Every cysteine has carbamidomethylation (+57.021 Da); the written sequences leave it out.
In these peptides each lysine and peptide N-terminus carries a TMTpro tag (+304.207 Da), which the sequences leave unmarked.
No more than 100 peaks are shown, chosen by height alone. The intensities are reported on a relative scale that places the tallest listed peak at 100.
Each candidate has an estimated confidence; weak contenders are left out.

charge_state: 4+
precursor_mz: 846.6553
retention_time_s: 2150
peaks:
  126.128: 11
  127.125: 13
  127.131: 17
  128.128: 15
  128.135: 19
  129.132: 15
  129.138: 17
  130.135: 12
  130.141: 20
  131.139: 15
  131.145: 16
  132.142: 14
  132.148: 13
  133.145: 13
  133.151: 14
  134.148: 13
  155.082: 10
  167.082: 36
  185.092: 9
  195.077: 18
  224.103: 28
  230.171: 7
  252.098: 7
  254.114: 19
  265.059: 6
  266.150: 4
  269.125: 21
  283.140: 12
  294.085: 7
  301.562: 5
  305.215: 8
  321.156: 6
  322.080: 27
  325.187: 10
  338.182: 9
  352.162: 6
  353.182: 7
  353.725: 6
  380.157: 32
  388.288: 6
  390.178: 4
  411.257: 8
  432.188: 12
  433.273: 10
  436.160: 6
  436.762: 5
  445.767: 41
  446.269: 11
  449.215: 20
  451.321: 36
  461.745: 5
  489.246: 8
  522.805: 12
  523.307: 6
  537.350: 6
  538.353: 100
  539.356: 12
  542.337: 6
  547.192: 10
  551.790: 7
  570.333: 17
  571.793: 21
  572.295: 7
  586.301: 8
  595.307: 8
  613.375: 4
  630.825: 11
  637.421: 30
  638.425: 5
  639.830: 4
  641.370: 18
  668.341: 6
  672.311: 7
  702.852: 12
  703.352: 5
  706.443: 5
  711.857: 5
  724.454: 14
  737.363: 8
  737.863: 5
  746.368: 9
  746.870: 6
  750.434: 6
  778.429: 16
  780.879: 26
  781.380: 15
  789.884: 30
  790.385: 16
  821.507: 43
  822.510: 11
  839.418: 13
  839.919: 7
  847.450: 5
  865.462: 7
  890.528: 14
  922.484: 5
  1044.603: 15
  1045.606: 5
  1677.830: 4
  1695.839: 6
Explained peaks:
ion	m/z
y1	451.321
y2	538.353
y3	637.421
y4	724.454
y5	821.507
y5++	411.257
y8++	571.793
b2	433.273
b3	570.333
b4	641.370
b5	778.429
b6	865.462
b7	922.484
b7++	461.745
y4-H2O	706.443
y4-H2O++	353.725
y6-H3PO4	890.528
y6-H3PO4++	445.767
y8-H3PO4	1044.603
y8-H3PO4++	522.805
b9-H3PO4++	551.790
b10-H3PO4++	595.307
b11-H3PO4++	630.825
b13-H3PO4++	702.852
b14-H3PO4++	746.368
b15-H3PO4++	789.884
b16-H3PO4	1677.830
b16-H3PO4++	839.418
a3	542.337
a4	613.375
a5	750.434
int GP	155.082
int PS-H2O	167.082
int PS	185.092
int S(+79.97)P	265.059
int PGQ	283.140
int PGS(+79.97)	322.080
tag ion	305.215
reporter ion	126.128
reporter ion	127.125
reporter ion	127.131
reporter ion	128.128
reporter ion	128.135
reporter ion	129.132
reporter ion	129.138
reporter ion	130.135
reporter ion	130.141
reporter ion	131.139
reporter ion	131.145
reporter ion	132.142
reporter ion	132.148
reporter ion	133.145
reporter ion	133.151
reporter ion	134.148
y6-H3PO4++ isotope	446.269
y8-H3PO4++ isotope	523.307
y2 isotope	539.356
y8++ isotope	572.295
y3 isotope	638.425
b13-H3PO4++ isotope	703.352
b14-H3PO4++ isotope	746.870
b15-H3PO4++ isotope	790.385
y5 isotope	822.510
b16-H3PO4++ isotope	839.919
y8-H3PO4 isotope	1045.606
Sequence: GAHAHSGPT(+79.97)SAGSSSVPSPGQPGS(+79.97)PSVSK (75%) or GAHAHSGPTS(+79.97)AGSSSVPSPGQPGS(+79.97)PSVSK (10%) or GAHAHSGPTSAGSS(+79.97)SVPSPGQPGS(+79.97)PSVSK (5%) or GAHAHSGPTSAGS(+79.97)SSVPSPGQPGS(+79.97)PSVSK (5%)

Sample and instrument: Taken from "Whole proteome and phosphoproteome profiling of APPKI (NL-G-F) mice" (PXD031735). This sample is of Mus musculus origin. Proteins were cut into peptides with trypsin. Setup: Q Exactive HF, HCD.